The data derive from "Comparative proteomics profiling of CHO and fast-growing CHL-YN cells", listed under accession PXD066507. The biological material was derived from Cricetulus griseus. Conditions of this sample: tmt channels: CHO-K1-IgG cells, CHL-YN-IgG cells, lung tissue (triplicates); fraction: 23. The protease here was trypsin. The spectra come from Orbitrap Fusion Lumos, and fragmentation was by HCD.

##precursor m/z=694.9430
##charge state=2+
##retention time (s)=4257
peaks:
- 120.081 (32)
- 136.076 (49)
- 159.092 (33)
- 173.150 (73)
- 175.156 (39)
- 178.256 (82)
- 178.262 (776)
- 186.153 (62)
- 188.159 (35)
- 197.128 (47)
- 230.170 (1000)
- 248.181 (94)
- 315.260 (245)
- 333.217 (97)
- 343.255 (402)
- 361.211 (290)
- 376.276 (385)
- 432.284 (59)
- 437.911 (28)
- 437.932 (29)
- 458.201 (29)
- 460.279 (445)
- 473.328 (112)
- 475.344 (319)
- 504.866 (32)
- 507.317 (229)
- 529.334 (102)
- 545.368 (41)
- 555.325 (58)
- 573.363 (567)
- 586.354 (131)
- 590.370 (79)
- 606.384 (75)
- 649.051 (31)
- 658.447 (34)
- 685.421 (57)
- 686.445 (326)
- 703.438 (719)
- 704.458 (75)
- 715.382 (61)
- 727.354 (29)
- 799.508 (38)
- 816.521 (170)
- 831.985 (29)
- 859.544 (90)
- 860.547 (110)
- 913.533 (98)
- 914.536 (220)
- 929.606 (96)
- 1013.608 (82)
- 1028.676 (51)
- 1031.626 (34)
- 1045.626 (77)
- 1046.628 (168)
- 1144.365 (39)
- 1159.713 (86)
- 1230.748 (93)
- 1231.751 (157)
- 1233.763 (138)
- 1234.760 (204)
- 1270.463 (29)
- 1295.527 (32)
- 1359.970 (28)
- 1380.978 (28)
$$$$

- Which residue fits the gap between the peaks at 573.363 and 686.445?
  Here the gap is 113.082, a match for leucine or isoleucine (L/I) with its residue mass of 113.084.

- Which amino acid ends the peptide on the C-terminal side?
  Lysine, written K.

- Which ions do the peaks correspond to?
  376.276 (y1); 507.317 (y2); 606.384 (y3); 703.438 (y4); 816.521 (y5); 929.606 (y6); 1028.676 (y7); 361.211 (b1); 460.279 (b2); 573.363 (b3); 686.445 (b4); 1013.608 (b7); 333.217 (a1); 432.284 (a2); 545.368 (a3); 658.447 (a4); 230.170 (cleaved tag)

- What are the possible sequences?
  [+229.1629]-MVLLPVMK[+229.1629]
ID confidence: 99%
Apparently also in the isolation window: [+229.1629]-LWGVIDVK[+229.1629] (2+, m/z 694.44): 475.344 (y2); 529.334 (b2); 586.354 (b3); 590.370 (y3); 685.421 (b4); 859.544 (y6); 913.533 (b6); 1045.626 (y7)